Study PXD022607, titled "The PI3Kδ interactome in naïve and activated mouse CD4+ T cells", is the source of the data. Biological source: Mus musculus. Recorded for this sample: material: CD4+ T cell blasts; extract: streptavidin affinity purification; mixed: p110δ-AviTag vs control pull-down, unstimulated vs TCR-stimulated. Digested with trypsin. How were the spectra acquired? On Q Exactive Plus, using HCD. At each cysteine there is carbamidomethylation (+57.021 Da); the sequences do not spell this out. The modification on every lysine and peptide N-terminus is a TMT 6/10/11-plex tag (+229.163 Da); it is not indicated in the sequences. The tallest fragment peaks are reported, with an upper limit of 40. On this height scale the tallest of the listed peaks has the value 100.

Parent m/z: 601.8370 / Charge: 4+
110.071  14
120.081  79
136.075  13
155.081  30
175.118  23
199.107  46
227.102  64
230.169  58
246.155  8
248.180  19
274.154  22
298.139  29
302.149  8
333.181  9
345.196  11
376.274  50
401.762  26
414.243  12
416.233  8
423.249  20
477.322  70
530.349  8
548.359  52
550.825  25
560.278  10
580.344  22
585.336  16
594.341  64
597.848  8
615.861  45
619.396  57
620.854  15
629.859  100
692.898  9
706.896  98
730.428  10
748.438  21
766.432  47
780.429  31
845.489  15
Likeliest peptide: SQKPSNSAPGFPEAATK
ID confidence: 0.99
Modifications: only the fixed ones
Elemental formula: C98[13C]12H177N24[15N]3O32
Precursor error: -7.4 ppm
Explained intensity: 79%
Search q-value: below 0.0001
Protein match: 2'-5'-oligoadenylate synthase 3 (Oas3, Q8VI93)
Protein positions: 378-394
Organism: Mus musculus
Measured neutral mass: 2403.319 Da
Residues whose order the peaks leave open: S1-K3, P4-N6, P9-G10
Labelled peaks:
  376.274 y1
  477.322 y2
  548.359 y3
  619.396 y4
  748.438 y5
  845.489 y6
  423.249 y6^2
  401.762 b3^2
  550.825 b6^2
  594.341 b7^2
  629.859 b8^2
  706.896 b10^2
  780.429 b11^2
  530.349 y3-18
  730.428 y5-18
  414.243 y6-18^2
  585.336 b7-18^2
  620.854 b8-18^2
  155.081 internal PG
  199.107 internal PE-28
  227.102 internal PE
  298.139 internal PEA
  302.149 internal PGF
  120.081 immonium F
  230.169 whole tag